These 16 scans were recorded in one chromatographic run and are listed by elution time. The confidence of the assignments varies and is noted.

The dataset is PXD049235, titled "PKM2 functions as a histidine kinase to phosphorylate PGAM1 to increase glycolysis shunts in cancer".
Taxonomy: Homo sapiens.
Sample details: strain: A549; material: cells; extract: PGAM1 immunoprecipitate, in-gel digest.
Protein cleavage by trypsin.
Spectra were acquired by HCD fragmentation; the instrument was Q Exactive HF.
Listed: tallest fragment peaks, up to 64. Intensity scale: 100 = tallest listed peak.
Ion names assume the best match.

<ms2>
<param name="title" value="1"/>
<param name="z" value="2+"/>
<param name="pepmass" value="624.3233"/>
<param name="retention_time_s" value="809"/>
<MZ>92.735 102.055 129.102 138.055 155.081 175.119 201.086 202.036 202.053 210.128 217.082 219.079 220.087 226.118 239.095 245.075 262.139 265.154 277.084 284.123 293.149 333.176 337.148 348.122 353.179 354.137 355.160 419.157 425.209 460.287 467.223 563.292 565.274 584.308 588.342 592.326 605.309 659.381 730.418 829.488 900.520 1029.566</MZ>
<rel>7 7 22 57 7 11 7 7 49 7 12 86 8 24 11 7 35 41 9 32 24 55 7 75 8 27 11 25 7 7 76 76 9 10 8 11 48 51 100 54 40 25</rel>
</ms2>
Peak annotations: 730.42 y7, 219.08 b2, 348.12 b3, 829.49 y8, 659.38 y6, 900.52 y9, 284.12 b3-CH4SO, 419.16 b4, 1029.57 y10, 129.10 y1-H2O, 592.33 precursor-CH4SO(2+), 355.16 b4-CH4SO, 588.34 y5, 102.06 imm E, 155.08 b2-CH4SO, 460.29 y4
Candidates:
#1 AM(ox)EAVAAQGK(cam)AK: 70%

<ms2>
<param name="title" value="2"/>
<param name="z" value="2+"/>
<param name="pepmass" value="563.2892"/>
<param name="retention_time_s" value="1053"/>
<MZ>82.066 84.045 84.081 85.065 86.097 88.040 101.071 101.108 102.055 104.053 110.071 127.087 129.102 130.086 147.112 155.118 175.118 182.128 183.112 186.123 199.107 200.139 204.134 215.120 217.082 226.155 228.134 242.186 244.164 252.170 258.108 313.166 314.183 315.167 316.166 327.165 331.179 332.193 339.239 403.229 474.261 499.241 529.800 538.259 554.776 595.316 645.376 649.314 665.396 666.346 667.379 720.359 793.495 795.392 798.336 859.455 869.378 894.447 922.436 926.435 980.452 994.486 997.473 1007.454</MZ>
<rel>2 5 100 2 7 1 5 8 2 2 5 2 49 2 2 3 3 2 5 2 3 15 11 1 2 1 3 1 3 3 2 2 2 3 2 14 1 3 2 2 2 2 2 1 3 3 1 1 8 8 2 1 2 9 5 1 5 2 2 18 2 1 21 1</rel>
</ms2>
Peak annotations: none made
Candidates: none found

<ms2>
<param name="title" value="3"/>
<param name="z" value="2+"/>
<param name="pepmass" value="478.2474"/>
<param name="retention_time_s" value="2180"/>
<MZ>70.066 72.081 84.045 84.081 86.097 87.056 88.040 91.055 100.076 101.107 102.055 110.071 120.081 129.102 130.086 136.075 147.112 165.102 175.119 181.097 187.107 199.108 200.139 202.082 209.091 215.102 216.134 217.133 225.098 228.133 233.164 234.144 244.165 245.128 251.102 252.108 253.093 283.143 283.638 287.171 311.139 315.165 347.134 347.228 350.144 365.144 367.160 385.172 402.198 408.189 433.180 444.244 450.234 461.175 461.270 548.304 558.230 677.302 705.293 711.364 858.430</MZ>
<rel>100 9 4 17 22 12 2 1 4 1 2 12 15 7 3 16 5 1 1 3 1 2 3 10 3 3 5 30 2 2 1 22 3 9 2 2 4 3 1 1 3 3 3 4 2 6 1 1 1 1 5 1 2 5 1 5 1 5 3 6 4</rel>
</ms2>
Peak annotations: 70.07 imm P, 217.13 a2, 86.10 imm L/I, 234.14 y2, 84.08 imm K-NH3, 136.08 imm Y, 120.08 imm F, 87.06 imm N, 202.08 int SN, 245.13 b2, 129.10 y1-H2O, 365.14 int YSN, 711.36 y6, 216.13 y2-H2O, 147.11 y1, 548.30 y5, 347.23 y3, 858.43 y7, 315.17 int SNI, 347.13 int YSN-H2O, 200.14 int NI-CO, 130.09 y1-NH3, 283.14 int FY-CO, 311.14 int FY, 228.13 int NI, 251.10 int YS, 101.11 imm K, 408.19 b3, 444.24 y4-NH3, 461.27 y4, 402.20 int SNIS
Candidates:
#1 PFYSNISK: 99%
Explained intensity: 79%; Residues the ladder does not order: none

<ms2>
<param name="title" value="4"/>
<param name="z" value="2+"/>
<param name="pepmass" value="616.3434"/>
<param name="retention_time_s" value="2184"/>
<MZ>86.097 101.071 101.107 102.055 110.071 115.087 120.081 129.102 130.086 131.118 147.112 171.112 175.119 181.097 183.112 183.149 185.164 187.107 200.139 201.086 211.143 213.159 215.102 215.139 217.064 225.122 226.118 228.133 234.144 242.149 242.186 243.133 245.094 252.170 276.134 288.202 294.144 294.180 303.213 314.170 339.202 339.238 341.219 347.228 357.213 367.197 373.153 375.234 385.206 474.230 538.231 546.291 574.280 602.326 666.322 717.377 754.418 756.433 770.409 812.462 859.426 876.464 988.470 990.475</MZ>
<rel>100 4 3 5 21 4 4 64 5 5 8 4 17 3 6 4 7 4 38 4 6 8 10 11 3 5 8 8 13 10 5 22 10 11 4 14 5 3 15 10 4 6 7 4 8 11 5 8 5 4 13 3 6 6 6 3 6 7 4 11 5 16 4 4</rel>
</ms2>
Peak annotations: 86.10 imm L/I, 200.14 a2, 876.46 y7, 538.23 y4, 812.46 y7-CH4SO, 228.13 b2, 339.24 int LKP, 666.32 y5, 602.33 y5-CH4SO, 373.15 int PM(ox)Q, 859.43 y7-NH3, 294.14 y2, 474.23 y4-CH4SO, 339.20 b3-NH3, 101.07 imm Q, 276.13 y2-H2O, 120.08 imm F, 101.11 imm K
Candidates:
#1 NLKPIKPM(ox)QF: 65%

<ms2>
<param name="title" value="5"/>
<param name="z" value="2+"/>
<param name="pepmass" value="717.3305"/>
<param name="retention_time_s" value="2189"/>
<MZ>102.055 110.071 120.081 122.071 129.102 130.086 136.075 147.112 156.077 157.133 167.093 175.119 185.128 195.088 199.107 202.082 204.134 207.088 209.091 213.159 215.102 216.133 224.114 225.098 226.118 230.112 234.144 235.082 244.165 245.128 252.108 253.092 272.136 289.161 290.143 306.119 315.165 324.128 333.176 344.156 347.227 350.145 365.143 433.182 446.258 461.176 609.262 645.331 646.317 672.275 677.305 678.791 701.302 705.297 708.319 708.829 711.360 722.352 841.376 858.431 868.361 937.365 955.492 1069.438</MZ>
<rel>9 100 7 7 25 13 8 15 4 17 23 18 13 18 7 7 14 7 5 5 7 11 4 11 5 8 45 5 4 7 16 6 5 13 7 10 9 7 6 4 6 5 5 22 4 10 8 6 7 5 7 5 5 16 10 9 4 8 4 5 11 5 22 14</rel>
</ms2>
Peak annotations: 110.07 imm H, 234.14 y2, 129.10 y1-H2O, 955.49 y8, 705.30 b6-H2O, 147.11 y1, 1069.44 b9-H2O, 130.09 y1-NH3, 868.36 b7-H2O, 225.10 int DH-CO, 216.13 y2-H2O, 461.18 b4-H2O, 315.17 int SNI, 102.06 a1, 708.83 precursor-NH3(2+), 609.26 int PFYSN, 136.08 imm Y, 722.35 int PFYSNI, 245.13 int PF, 120.08 imm F, 199.11 a2, 202.08 int SN, 253.09 int DH, 347.23 y3, 209.09 b2-H2O, 350.15 int PDH, 858.43 y7, 365.14 int YSN, 711.36 y6
Candidates:
#1 EPDHPFYSNISK: 99%
Explained intensity: 57%; Residues the ladder does not order: E1-H4, Y7-N9

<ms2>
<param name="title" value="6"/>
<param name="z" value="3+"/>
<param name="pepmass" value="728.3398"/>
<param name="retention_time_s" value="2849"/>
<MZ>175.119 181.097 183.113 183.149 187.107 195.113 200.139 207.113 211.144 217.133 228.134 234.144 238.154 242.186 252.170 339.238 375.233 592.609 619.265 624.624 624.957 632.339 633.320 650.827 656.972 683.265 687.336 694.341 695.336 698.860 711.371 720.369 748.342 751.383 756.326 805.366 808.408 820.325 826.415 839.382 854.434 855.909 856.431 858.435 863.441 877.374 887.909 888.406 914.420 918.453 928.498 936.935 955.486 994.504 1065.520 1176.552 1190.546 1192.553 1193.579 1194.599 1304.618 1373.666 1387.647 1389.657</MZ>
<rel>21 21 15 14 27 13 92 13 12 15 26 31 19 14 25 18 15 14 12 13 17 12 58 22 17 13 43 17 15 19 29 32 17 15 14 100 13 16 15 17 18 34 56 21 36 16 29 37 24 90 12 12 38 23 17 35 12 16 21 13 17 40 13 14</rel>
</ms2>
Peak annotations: 955.49 y8, 888.41 y15(2+) iso1, 855.91 y15-CH4SO(2+), 234.14 y2, 711.37 y6, 887.91 y15(2+), 187.11 a2, 858.44 y7, 624.96 y16(3+) iso1, 694.34 y6-NH3, 1304.62 y11, 839.38 y14(2+), 656.97 y17(3+), 624.62 y16(3+), 1190.55 y10-NH3
Candidates:
#1 DVPPPPM(ox)EPDHPFYSNISK: 85%
Explained intensity: 23%; Residues the ladder does not order: D1-V2, P6-E8, P9-H11, Y14-I17, S18-K19

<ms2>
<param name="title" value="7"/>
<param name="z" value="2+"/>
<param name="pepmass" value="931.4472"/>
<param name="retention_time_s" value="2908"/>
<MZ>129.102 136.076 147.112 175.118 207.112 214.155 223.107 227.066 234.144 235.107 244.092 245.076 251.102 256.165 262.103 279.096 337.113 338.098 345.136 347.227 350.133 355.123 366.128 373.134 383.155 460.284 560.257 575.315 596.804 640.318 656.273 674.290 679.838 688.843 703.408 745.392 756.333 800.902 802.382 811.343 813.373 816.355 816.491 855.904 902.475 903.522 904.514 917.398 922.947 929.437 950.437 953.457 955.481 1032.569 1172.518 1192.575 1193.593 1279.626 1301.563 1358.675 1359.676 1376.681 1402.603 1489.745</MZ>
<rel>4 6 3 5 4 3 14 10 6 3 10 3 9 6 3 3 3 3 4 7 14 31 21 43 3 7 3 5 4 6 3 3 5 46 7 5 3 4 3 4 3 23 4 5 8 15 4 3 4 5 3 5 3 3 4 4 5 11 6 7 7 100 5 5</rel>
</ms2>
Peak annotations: 1376.68 y12, 688.84 y12(2+), 373.13 b3, 355.12 b3-H2O, 903.52 y8, 1279.63 y11, 244.09 int DQ, 227.07 b2-H2O, 703.41 y6, 460.28 y4, 1359.68 y12-H2O iso1, 1358.68 y12-H2O, 640.32 y11(2+), 575.32 y5, 1402.60 b12, 745.39 y13(2+), 175.12 y1, 679.84 y12-H2O(2+), 816.49 y7, 596.80 y10(2+), 800.90 y14-NH3(2+), 345.14 a3, 245.08 b2, 1032.57 y9
Candidates:
#1 EDQLPSC(cam)ESLKDTIAR: 99%
Explained intensity: 61%; Protein's organism: Homo sapiens; Residues the ladder does not order: E1-D2, T13-A15

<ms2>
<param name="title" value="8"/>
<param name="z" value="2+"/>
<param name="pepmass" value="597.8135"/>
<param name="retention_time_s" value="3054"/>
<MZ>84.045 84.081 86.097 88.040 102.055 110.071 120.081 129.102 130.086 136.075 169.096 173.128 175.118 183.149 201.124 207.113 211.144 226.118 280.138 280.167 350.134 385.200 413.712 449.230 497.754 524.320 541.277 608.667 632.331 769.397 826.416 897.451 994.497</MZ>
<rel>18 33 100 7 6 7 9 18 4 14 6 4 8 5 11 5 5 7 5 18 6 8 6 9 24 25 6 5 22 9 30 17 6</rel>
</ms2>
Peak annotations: 86.10 imm L/I, 84.08 imm K-NH3, 826.42 y7, 497.75 y9(2+), 632.33 y5, 280.17 b3-H2O, 84.05 imm E-H2O, 897.45 y8, 201.12 b2, 449.23 y8(2+), 769.40 y6, 175.12 y1, 385.20 y6(2+), 110.07 imm H, 226.12 int PAG, 413.71 y7(2+), 541.28 y10(2+), 102.06 imm E, 169.10 int PA, 994.50 y9, 173.13 a2
Candidates:
#1 LSPAGHEEAKR: 99%
Explained intensity: 77%; Residues the ladder does not order: E7-K10

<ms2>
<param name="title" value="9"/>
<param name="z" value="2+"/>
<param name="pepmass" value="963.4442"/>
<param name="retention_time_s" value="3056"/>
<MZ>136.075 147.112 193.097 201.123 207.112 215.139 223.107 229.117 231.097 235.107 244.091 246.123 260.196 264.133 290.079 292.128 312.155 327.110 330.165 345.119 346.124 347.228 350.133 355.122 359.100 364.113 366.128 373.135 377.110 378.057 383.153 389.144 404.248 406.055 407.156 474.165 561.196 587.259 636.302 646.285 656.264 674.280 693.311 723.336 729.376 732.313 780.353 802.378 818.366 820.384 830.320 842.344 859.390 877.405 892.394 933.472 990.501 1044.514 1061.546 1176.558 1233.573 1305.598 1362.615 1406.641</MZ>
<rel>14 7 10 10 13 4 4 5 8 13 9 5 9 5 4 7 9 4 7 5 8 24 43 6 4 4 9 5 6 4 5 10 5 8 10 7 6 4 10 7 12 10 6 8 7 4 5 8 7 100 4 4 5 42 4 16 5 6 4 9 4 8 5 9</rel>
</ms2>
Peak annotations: 820.38 y7, 347.23 y3, 933.47 y8, 136.08 imm Y, 207.11 a2, 235.11 b2, 674.28 int PSC(cam)ESL, 389.14 b3-H2O, 636.30 y5, 407.16 b3, 201.12 int SL, 260.20 y2, 1176.56 y10, 1406.64 y12, 312.16 int ESL-H2O, 244.09 int AD(cam), 346.12 int TED, 723.34 y6, 231.10 int TE, 802.38 y7-H2O, 1305.60 y11, 474.17 int PSC(cam)E, 330.17 int ESL, 147.11 y1, 561.20 int PSC(cam)ES, 355.12 int EDQ-H2O, 1044.51 y9-NH3, 377.11 int SC(cam)E, 373.14 int EDQ, 345.12 int PSC(cam), 359.10 int SC(cam)E-H2O, 327.11 int PSC(cam)-H2O, 290.08 int C(cam)E, 215.14 int LT, 732.31 b6-H2O
Candidates:
#1 YAD(cam)LTEDQLPSC(cam)ESLK: 40%
#2 (cam)-YADLTEDQLPSC(cam)ESLK: 30%
Too few site-determining ions to place the modification firmly.

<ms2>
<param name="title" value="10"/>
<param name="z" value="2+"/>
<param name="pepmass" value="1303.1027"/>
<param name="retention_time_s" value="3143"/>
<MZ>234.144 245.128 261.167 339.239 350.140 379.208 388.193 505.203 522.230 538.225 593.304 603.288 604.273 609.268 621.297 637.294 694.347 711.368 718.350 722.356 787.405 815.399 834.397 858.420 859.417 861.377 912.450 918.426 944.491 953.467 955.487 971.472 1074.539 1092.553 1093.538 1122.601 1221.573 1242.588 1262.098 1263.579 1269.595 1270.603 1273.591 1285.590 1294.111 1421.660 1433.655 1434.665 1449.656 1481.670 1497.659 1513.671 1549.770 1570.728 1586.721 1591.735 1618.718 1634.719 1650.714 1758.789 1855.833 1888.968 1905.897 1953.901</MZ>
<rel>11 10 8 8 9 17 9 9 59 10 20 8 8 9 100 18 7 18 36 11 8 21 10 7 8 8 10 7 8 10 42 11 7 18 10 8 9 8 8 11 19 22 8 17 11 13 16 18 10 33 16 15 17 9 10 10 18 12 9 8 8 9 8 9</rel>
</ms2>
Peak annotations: 621.30 b5, 522.23 b4, 955.49 y8, 718.35 b6, 815.40 b7, 593.30 a5, 711.37 y6, 1092.55 y9, 1285.59 b11, 379.21 a3, 1513.67 b13, 234.14 y2, 1294.11 precursor-H2O(2+), 912.45 b8, 1586.72 b14-CH4SO, 245.13 int PF, 1449.66 y12, 1650.71 b14, 609.27 int PFYSN, 505.20 b4-NH3, 787.41 a7, 604.27 b5-NH3, 603.29 b5-H2O, 858.42 y7, 694.35 y6-NH3, 1074.54 y9-H2O
Candidates:
#1 RSYDVPPPPM(ox)EP(ox)DHPFYSNISK: 65%
#2 RSYDVPPPPM(ox)EPDH(ox)PFYSNISK: 5%
Too few site-determining ions to place the modification firmly.

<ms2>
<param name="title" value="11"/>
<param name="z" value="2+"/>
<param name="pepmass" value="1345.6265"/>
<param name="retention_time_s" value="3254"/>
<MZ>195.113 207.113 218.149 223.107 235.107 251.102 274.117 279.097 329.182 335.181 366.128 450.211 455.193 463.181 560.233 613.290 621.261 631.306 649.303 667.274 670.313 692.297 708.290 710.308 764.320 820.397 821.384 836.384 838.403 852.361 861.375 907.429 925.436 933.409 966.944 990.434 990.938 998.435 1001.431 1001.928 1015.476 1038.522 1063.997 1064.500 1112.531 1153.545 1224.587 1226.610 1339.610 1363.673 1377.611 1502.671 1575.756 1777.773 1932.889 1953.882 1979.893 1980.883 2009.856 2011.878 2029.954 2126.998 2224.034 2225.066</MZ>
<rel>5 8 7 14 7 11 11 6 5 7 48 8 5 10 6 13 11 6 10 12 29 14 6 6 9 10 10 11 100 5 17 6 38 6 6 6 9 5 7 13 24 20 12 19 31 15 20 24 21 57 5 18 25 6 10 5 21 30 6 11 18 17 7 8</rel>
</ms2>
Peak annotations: 1363.67 y11, 366.13 b3, 1112.53 y19(2+), 1575.76 y13, 1015.48 y17(2+), 1226.61 y10, 1064.50 y18(2+) iso1, 2029.95 y17, 2127.00 y18, 1153.55 y20-NH3(2+), 223.11 a2, 1064.00 y18(2+), 667.27 int PPMEPD, 251.10 b2, 1932.89 y16, 649.30 int PPPPME, 2224.03 y19, 966.94 y16(2+), 455.19 int PPME
Candidates:
#1 SYDVPPPPMEPDHPFYSNISKDR isolated at M+2: 90%
Explained intensity: 38%; Residues the ladder does not order: S1-Y2, P8-E10, P11-D12, P14-R23

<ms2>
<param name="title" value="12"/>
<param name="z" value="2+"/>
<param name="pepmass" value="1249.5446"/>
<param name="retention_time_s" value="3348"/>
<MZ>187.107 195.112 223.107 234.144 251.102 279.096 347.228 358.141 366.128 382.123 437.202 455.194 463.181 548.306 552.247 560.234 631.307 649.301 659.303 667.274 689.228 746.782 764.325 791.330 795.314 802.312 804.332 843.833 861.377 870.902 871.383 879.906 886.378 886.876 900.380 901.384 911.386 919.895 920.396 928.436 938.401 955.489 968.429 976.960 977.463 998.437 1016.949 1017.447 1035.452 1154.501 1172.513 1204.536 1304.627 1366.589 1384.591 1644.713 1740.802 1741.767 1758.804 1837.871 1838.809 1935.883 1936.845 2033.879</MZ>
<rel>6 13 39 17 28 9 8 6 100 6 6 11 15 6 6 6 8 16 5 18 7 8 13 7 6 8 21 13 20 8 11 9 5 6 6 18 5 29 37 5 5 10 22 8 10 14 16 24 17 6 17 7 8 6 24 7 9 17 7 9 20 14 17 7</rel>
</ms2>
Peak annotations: 366.13 b3, 223.11 a2, 920.40 y7-H2O, 919.90 y15(2+), 251.10 b2, 1384.59 y11, 1017.45 y8-H2O, 968.43 y16(2+), 667.27 int PPMEPD, 1172.51 y9, 1035.45 y8, 234.14 y2, 1016.95 y17(2+), 649.30 int PPPPME, 195.11 int PP, 455.19 int PPME, 279.10 int YD, 631.31 a6, 347.23 y3, 802.31 int PFY(ph)SNI, 689.23 int PFY(ph)SN, 791.33 y6, 358.14 int PME, 548.31 y5, 1154.50 y9-H2O, 552.25 int PPPME, 1366.59 y11-H2O, 938.40 y7, 911.39 y15-NH3(2+), 659.30 b6
Candidates:
#1 SYDVPPPPMEPDHPFY(ph)SNISK isolated at M+1: 99%
Explained intensity: 60%; Residues the ladder does not order: S1-Y2, P7-E10, P11-D12, S17-N18, S20-K21

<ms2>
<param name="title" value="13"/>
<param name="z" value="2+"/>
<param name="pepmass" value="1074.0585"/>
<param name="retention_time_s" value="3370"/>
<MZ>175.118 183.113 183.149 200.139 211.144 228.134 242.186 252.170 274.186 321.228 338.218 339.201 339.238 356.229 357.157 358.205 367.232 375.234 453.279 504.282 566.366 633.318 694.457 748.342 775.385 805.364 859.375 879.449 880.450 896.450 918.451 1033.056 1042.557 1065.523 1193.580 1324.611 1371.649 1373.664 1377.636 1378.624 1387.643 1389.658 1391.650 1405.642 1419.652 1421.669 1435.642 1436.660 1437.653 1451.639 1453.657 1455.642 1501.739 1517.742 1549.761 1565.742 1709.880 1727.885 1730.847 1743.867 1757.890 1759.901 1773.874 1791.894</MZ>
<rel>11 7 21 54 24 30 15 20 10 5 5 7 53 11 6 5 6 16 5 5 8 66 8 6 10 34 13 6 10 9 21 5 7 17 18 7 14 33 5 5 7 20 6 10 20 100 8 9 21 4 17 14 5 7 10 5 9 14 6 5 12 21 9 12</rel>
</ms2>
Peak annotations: 633.32 y5, 200.14 a2, 339.24 int LKP, 805.36 y7, 228.13 b2, 211.14 int PI, 183.15 int PI-CO, 918.45 y8, 1193.58 y10, 1065.52 y9, 1453.66 y12, 375.23 y3, 242.19 int LK, 1791.89 y15, 175.12 y1, 356.23 b3, 274.19 y2, 896.45 y15(2+), 1773.87 y15-H2O, 1435.64 y12-H2O, 694.46 b6, 566.37 b5, 339.20 b3-NH3, 748.34 y6, 338.22 b3-H2O, 504.28 y4, 358.21 y3-NH3, 453.28 b4
Candidates:
#1 NLKPIKPM(diox)QFLGDEETVR: 55%

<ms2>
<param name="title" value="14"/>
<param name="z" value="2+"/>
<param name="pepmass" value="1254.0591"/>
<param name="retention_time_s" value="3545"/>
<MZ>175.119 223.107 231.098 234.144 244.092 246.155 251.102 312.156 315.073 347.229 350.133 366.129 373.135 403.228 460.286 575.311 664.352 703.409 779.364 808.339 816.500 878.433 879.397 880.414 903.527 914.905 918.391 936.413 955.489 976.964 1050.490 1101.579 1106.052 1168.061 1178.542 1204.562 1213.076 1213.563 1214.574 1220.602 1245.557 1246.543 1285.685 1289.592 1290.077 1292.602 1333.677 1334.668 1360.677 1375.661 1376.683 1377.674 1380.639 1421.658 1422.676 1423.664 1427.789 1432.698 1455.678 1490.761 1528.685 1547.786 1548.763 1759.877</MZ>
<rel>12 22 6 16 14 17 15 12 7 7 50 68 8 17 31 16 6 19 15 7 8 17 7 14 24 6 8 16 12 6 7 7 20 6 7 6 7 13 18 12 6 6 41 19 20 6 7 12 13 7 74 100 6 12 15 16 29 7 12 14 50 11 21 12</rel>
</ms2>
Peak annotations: 1376.68 y12, 350.13 b3, 460.29 y4, 903.53 y8, 703.41 y6, 246.16 y2, 575.31 y5, 175.12 y1, 918.39 b8-H3PO4, 373.14 int EDQ, 816.50 y7
Candidates:
#1 YADLT(ph)EDQLPSC(cam)ESLKDTIAR isolated at M+2: 95%
Explained intensity: 24%; Protein's organism: Homo sapiens; Residues the ladder does not order: Y1-D3, L4-L9, P10-E13, T18-I19

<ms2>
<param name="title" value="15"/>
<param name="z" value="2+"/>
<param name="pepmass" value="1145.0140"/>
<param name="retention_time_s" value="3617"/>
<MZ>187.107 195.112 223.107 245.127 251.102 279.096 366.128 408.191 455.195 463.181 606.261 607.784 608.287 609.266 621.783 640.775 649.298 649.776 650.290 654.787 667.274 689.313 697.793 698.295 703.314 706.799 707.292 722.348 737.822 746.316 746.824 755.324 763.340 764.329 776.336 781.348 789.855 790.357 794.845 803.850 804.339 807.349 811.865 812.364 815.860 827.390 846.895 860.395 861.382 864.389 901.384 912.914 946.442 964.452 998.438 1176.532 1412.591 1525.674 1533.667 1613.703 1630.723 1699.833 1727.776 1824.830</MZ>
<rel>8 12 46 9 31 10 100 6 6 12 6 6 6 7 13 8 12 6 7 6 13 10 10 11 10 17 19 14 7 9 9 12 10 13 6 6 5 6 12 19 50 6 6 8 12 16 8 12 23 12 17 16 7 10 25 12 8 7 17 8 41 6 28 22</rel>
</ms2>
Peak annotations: 366.13 b3, 223.11 a2, 1630.72 y14, 251.10 b2, 1727.78 y15, 1824.83 y16, 1533.67 y13, 827.39 y7, 912.91 y16(2+), 722.35 int PFYSNI, 667.27 int PPMEPD, 649.30 int PPPPME, 864.39 y15(2+), 815.86 y14(2+), 195.11 int PP, 1176.53 y10, 964.45 y8, 279.10 int YD, 245.13 int PF, 1613.70 y14-NH3, 609.27 int PFYSN, 946.44 y8-H2O, 408.19 int PFY, 807.35 y14-NH3(2+), 455.20 int PPME
Candidates:
#1 SYDVPPPPMEPDHPFYSNIS: 90%
Explained intensity: 52%; Residues the ladder does not order: S1-Y2, P8-E10, P11-D12, P14-S20

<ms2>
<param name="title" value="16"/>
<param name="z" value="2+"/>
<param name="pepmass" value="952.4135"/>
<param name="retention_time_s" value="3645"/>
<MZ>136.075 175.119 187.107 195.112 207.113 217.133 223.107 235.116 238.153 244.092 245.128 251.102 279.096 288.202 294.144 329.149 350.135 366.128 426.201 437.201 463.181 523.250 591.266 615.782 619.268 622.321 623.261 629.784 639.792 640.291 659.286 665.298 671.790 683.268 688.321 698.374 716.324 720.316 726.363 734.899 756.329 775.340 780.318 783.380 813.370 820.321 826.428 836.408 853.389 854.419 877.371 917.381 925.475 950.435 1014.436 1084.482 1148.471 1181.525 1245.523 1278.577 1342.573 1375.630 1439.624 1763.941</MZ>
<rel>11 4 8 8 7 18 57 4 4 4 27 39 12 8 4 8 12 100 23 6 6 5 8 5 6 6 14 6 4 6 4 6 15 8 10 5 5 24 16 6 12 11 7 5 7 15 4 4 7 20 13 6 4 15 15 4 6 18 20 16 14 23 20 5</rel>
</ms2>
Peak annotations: 366.13 b3, 223.11 a2, 251.10 b2, 245.13 int PF, 720.32 y12(2+), 426.20 y3, 1375.63 y12-CH4SO, 1245.52 y10, 1439.62 y12, 1181.53 y10-CH4SO, 217.13 int PF-CO, 1278.58 y11-CH4SO, 671.79 y11(2+), 1342.57 y11, 623.26 y10(2+), 279.10 int YD, 136.08 imm Y, 775.34 y6, 688.32 y12-CH4SO(2+), 591.27 y10-CH4SO(2+), 329.15 y2, 683.27 int PPM(ox)EPD, 195.11 int PP, 665.30 int PPPPM(ox)E, 1148.47 y9, 640.29 y11-CH4SO(2+) iso1, 639.79 y11-CH4SO(2+), 235.12 int HP
Candidates:
#1 SYDVPPPPM(ox)EPDHPFY: 95%
Explained intensity: 66%; Residues the ladder does not order: S1-Y2, P8-E10, P11-H13, F15-Y16